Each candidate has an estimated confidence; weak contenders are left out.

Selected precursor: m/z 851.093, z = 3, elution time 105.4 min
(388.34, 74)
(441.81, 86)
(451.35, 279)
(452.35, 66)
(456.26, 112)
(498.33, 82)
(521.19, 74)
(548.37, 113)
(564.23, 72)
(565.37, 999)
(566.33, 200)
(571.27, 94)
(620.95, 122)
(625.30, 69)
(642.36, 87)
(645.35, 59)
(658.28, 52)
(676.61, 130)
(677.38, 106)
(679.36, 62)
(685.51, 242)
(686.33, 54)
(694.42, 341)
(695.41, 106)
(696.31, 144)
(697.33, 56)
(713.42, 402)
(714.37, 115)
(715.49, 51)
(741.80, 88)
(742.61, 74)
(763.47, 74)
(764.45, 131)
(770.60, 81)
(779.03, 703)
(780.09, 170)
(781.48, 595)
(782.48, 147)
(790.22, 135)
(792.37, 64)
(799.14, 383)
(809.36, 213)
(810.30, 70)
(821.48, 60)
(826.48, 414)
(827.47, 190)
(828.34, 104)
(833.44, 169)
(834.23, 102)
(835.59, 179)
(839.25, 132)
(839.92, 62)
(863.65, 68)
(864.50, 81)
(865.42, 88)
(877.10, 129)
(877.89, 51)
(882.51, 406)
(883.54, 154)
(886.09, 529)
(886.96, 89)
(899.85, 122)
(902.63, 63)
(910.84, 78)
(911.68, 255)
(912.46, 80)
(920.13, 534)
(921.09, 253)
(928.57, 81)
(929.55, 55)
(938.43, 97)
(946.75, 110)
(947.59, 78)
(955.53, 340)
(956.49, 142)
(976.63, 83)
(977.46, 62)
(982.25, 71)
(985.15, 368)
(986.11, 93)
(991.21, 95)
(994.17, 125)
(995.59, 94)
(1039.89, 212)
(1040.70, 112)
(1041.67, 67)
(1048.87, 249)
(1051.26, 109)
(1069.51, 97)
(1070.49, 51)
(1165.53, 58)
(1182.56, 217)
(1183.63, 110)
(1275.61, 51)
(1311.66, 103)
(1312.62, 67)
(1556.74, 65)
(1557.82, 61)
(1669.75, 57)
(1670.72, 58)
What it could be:
1. NNNIDAAIENIENMLTSENK(tmtpro) | 99%
PTMs: a TMTpro tag on K20
Intensity explained: 72%
Backbone bonds with an ion: 15 of 19
Protein match: Leucine-rich PPR motif-containing protein, mitochondrial (LRPPRC, P42704)
Residues the ladder does not order: N1-I4, N13-M14
Annotated peaks: 441.81 [y5^2+] | 451.35 [y1] | 452.35 [y1 M+1] | 456.26 [b4] | 498.33 [y6^2+] | 548.37 [y2-NH3] | 565.37 [y2] | 566.33 [y2 M+1] | 571.27 [b5] | 620.95 [y8^2+] | 625.30 [b6-NH3] | 642.36 [b6] | 685.51 [y9^2+] | 694.42 [y3] | 695.41 [y3 M+1] | 696.31 [b7-NH3] | 697.33 [b7-NH3 M+1] | 713.42 [b13^2+ or b7] | 741.80 [y10^2+] | 763.47 [y4-H2O] | 764.45 [y4-NH3] | 779.03 [b14^2+] | 781.48 [y4] | 782.48 [y4 M+1] | 799.14 [y11^2+] | 809.36 [b8-NH3] | 810.30 [b8-NH3 M+1] | 826.48 [b8] | 827.47 [b8 M+1] | 835.59 [b15^2+] | 863.65 [y12^2+] | 864.50 [y5-H2O] | 877.10 [b16-H2O^2+] | 882.51 [y5] | 883.54 [y5 M+1] | 886.09 [b16^2+] | 920.13 [y13^2+] | 938.43 [b9-NH3] | 955.53 [y14^2+ or b9] | 985.15 [b18-H2O^2+] | 991.21 [y15^2+] | 994.17 [b18^2+] | 995.59 [y6] | 1048.87 [y16^2+] | 1051.26 [b19^2+] | 1069.51 [b10] | 1070.49 [b10 M+1] | 1182.56 [b11] | 1183.63 [b11 M+1] | 1311.66 [b12] | 1312.62 [b12 M+1] | 1556.74 [b14] | 1557.82 [b14 M+1] | 1669.75 [b15] | 1670.72 [b15 M+1]

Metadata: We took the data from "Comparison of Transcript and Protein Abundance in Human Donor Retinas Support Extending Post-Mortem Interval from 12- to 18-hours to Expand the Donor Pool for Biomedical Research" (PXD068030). The sample comes from Homo sapiens. Sample conditions: material: retina (macular punch inferior to fovea); mixed in multiplex: post-mortem interval 12 h and 18 h, 7 donors; fraction: high pH fraction 22% acetonitrile. Cleavage enzyme: trypsin. The measurements used Orbitrap Eclipse as the mass spectrometer and CID for fragmentation. MS2 resolution: low (0.5 m/z tolerance).